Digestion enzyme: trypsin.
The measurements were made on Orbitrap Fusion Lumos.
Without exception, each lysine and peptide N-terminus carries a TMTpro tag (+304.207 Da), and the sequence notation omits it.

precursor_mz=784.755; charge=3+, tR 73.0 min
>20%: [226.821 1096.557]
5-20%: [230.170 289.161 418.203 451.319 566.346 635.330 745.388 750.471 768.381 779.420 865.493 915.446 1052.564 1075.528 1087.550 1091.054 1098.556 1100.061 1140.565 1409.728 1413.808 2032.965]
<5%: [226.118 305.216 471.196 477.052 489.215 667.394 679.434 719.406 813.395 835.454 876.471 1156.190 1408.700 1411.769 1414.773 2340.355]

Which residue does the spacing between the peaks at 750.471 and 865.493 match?
The residue matching the gap of 115.022 is aspartate (D), residue mass 115.027.

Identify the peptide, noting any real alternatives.
  GNYEFPQPLHDALDK, 99%

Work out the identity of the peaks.
305.216 cleaved tag, 451.319 y1, 566.346 y2, 679.434 y3, 719.406 y10^2+, 750.471 y4, 768.381 b4, 865.493 y5, 915.446 b5, 1140.565 b7

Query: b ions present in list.
b4, b5 and b7.

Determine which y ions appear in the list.
y1, y2, y3, y4, y5 and y10.